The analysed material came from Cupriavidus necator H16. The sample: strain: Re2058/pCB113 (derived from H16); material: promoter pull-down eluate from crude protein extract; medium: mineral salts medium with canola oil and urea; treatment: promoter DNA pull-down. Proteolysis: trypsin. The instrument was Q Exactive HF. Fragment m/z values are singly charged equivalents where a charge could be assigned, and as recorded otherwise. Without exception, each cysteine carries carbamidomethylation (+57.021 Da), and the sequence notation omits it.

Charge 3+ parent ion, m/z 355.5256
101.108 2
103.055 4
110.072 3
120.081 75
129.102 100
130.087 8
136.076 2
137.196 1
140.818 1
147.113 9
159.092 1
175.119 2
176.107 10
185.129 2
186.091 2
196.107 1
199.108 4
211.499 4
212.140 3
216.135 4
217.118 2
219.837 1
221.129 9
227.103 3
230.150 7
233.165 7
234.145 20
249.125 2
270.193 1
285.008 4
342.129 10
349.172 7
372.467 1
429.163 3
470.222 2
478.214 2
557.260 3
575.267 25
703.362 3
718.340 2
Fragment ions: 147.113 [y1] | 234.145 [y2] | 349.172 [y3] | 478.214 [y4] | 575.267 [y5] | 703.362 [y6] | 129.102 [y1-H2O] | 130.087 [y1-NH3] | 216.135 [y2-H2O] | 217.118 [y2-NH3] | 557.260 [y5-H2O] | 233.165 [a2] | 199.108 [internal-PE-CO] | 212.140 [internal-TK-H2O] | 221.129 [internal-FT-CO] | 227.103 [internal-PE] | 230.150 [internal-TK] | 249.125 [internal-FT] | 342.129 [internal-PED] | 429.163 [internal-PEDS] | 470.222 [internal-KPED] | 101.108 [K immonium] | 120.081 [F immonium]
Likeliest peptide: LFTKPEDSK
Estimated confidence: 99%
Theoretical neutral mass: 1063.5550 Da
Intensity explained: 88%
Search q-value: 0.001
From protein: Outer membrane protein assembly factor BamC (bamC, Q0KCC5)